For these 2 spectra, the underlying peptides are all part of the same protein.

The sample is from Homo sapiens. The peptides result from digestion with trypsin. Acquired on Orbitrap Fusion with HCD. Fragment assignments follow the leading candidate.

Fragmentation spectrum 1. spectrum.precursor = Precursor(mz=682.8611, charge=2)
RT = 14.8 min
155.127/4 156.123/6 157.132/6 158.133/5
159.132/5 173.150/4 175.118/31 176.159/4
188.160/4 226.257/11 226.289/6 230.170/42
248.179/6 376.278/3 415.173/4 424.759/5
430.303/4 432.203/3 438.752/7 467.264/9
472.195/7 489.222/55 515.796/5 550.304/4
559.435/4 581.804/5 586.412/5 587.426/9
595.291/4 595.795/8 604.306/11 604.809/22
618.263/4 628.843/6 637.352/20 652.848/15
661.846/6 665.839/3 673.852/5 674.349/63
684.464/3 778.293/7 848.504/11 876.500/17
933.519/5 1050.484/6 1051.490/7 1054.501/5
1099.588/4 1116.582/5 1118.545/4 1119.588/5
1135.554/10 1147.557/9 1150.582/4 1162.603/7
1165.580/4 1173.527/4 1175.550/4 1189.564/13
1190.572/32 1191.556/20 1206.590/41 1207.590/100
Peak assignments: 175.118 = y1, 432.203 = y3, 489.222 = y4, 618.263 = y5, 778.293 = y6, 587.426 = b1, 876.500 = b3, 933.519 = b4, 467.264 = b4^2, 515.796 = b5^2, 415.173 = y3-NH3, 472.195 = y4-NH3, 559.435 = a1, 848.504 = a3, 673.852 = prec-H2O^2, 674.349 = prec-NH3^2, 230.170 = cleaved tag
Putative peptide: (+229.16)-K(+229.16)C(+57.02)EGPC(+57.02)R, 0.99

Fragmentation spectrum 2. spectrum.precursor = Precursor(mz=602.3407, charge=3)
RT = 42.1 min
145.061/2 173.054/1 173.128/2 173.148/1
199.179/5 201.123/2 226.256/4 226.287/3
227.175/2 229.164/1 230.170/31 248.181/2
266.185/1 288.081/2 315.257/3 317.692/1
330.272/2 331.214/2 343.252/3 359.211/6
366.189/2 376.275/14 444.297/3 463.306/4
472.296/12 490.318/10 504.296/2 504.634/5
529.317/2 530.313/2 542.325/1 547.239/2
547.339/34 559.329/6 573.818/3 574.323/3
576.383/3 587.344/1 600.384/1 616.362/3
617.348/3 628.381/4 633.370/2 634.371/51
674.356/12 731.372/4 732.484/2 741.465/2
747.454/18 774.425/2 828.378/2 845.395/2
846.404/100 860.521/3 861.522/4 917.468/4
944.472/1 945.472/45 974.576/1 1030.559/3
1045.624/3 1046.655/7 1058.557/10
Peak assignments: 376.275 = y1, 490.318 = y2, 547.339 = y3, 634.371 = y4, 317.692 = y4^2, 747.454 = y5, 359.211 = b1, 472.296 = b2, 559.329 = b3, 674.356 = b4, 731.372 = b5, 846.404 = b6, 945.472 = b7, 1058.557 = b8, 530.313 = y3-NH3, 616.362 = y4-H2O, 617.348 = y4-NH3, 331.214 = a1, 444.297 = a2, 1030.559 = a8, 145.061 = internal SG, 173.054 = internal DG, 173.128 = internal IS-CO, 199.179 = internal II-CO, 201.123 = internal IS, 227.175 = internal II, 288.081 = internal DGD, 230.170 = cleaved tag
Putative peptide: (+229.16)-EISDGDVIISGNK(+229.16), 0.99

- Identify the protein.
  Epidermal growth factor receptor (EGFR, P00533).

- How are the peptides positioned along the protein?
  KCEGPCR (328-334), EISDGDVIISGNK (455-467).

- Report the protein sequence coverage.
  That is 20 of 1210 residues, so 2%.